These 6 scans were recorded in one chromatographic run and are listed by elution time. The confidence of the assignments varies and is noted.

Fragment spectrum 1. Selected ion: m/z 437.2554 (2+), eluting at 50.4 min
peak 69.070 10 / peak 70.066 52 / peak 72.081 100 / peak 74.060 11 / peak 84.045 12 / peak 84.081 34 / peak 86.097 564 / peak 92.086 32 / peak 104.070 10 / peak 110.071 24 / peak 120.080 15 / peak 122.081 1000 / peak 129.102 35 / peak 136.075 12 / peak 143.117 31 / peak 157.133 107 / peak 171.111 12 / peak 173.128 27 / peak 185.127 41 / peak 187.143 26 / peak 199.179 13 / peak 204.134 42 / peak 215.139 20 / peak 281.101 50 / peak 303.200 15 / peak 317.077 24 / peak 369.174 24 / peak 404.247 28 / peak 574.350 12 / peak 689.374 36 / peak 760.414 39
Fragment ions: 204.134 -> y2+ +GK, 303.200 -> y3+ +V, 404.247 -> y4+ +T, 574.350 -> y6+ +GI, 689.374 -> y7+ +D, 760.414 -> y8+ +A, 185.127 -> b2+ +IA, 129.102 -> y1-H2O+, 157.133 -> a2+, 143.117 -> int(GI-CO), 171.111 -> int(GI), 187.143 -> int(IT-CO), 215.139 -> int(IT), 72.081 -> Imm-V, 74.060 -> Imm-T, 84.081 -> Imm-K-NH3, 86.097 -> Imm-L/I
Peptide candidates: {"IADGITVGK": "probable, 95%"}
Calculated mass: 872.4967 Da; Intensity explained: 47%; Bonds covered: 6 of 8; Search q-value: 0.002; Measured neutral mass: 872.496 Da

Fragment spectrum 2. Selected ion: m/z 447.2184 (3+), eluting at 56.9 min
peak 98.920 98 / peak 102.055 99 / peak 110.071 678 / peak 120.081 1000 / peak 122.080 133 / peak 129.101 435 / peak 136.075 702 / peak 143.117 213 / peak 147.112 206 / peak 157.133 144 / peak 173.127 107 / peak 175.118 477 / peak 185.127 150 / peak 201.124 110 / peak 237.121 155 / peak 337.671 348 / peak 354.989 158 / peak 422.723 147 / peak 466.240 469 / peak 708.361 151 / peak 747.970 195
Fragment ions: no ion series assigned
Peptide candidates: no confident match
Measured neutral mass: 1338.633 Da

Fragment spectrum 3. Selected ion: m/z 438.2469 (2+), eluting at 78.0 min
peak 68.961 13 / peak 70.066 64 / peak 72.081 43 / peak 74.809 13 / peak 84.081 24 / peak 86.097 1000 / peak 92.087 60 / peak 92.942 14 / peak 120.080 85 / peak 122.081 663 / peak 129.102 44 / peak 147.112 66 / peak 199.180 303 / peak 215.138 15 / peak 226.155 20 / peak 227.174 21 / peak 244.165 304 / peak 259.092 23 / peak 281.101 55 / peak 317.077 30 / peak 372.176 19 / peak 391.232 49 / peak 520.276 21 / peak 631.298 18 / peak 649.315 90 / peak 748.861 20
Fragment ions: 147.112 -> y1+ +K, 244.165 -> y2+ +P, 391.232 -> y3+ +F, 520.276 -> y4+ +E, 649.315 -> y5+ +E, 227.174 -> b2+ +LL, 129.102 -> y1-H2O+, 226.155 -> y2-H2O+, 199.180 -> a2+, 259.092 -> int(EE), 372.176 -> int(LEE), 70.066 -> Imm-P, 84.081 -> Imm-K-NH3, 86.097 -> Imm-L/I, 120.080 -> Imm-F
Peptide candidates: {"LLEEFPK": "uncertain, 45%", "ILEEFPK": "uncertain, 45%"}
Measured neutral mass: 874.479 Da

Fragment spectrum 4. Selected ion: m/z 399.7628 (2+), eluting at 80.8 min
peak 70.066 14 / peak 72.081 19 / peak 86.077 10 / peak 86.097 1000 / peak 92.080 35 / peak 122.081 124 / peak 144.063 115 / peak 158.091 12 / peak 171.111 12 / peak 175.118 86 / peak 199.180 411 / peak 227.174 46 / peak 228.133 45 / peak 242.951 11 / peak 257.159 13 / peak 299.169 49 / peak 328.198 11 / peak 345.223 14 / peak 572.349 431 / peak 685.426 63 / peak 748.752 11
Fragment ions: no ion series assigned
Peptide candidates: no reliable match
Measured neutral mass: 797.511 Da

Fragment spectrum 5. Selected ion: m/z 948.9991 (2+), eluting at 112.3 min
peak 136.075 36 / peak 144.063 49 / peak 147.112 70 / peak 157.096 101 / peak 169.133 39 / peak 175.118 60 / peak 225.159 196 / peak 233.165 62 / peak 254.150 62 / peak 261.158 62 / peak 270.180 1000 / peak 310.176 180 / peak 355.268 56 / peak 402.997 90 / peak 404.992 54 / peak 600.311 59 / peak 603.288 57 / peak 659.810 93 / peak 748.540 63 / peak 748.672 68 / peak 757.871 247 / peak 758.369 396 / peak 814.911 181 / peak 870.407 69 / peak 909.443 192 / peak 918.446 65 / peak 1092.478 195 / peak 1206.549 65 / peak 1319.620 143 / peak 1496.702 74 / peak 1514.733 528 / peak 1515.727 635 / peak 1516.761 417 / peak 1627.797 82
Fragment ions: no ion series assigned
Peptide candidates: no confident match
Measured neutral mass: 1895.984 Da

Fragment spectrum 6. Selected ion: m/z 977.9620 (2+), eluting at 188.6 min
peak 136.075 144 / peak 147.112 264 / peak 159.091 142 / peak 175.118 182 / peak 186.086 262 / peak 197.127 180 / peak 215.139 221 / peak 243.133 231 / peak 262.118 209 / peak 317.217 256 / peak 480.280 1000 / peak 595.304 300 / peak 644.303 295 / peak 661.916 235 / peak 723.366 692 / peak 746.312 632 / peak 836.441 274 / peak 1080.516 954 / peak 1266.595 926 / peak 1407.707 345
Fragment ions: no ion series assigned
Peptide candidates: no confident match
Measured neutral mass: 1953.909 Da

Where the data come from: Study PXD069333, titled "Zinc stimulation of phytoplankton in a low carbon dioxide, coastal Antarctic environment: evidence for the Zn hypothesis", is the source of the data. Shipboard incubation experiments with natural coastal Antarctic phytoplankton communities tested whether zinc, iron and vitamin B12 limit growth. Seawater was amended with iron, zinc, B12, combinations, or the iron chelator desferrioxamine B, and the biomass was analysed by metaproteomics to detect zinc and iron stress proteins. Sample conditions: organism: marine phytoplankton community (marine metagenome); material: seawater particulate biomass on GFF filter; setting: coastal Antarctic surface ocean, shipboard incubation; treatment: zinc. Digestion was done with trypsin. Mass spectrometer used: Orbitrap Fusion.